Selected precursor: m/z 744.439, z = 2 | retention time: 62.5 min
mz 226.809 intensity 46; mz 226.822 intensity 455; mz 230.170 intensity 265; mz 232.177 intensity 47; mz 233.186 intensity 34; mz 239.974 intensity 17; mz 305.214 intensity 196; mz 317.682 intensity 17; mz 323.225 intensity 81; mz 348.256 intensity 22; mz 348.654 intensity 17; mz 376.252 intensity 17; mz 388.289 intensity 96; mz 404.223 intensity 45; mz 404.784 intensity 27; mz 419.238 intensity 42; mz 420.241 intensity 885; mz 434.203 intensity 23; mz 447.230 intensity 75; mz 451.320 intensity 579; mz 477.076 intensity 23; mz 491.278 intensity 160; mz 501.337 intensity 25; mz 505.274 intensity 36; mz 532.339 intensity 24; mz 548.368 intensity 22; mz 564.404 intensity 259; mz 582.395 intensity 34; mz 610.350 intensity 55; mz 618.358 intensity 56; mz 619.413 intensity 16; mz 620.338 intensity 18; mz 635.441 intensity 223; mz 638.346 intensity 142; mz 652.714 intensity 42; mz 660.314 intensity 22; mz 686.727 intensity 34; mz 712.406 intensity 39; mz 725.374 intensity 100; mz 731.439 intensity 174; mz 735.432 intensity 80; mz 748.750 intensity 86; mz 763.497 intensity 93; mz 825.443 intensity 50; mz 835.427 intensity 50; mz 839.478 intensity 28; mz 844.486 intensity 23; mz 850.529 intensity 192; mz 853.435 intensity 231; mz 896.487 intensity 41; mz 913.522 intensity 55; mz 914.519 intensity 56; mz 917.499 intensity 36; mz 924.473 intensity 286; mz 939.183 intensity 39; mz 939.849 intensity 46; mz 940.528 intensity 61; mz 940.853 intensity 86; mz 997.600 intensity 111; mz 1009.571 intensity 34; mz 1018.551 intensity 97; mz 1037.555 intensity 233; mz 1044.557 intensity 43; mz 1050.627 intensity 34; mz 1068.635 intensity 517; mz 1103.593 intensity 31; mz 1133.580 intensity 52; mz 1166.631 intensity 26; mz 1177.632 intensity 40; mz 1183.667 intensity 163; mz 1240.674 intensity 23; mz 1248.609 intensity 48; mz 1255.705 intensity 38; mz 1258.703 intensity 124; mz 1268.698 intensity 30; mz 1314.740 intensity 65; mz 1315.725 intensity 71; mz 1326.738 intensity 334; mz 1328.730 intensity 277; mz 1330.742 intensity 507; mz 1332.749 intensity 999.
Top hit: [TMTpro]-N[Deamidated]AFSQALK[TMTpro], probability 99%
Molecular formula: C55[13C]14H112N12[15N]4O19
Order taken from the database: none
Annotated peaks: whole tag (305.214), b1 (420.241), internal AFSQ (434.203), y1 (451.320), b2 (491.278), y2 (564.404), a3 (610.350), b3-H2O (620.338), y3 (635.441), b3 (638.346), b4 (725.374), prec-H2O++ (735.432), y4 (763.497), a5 (825.443), b5-H2O (835.427), y5 (850.529), b5 (853.435), b6 (924.473), y6 (997.600), b7 (1037.555), y7-H2O (1050.627), y7 (1068.635)

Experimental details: enzyme=trypsin. The instrument was Orbitrap Fusion Lumos.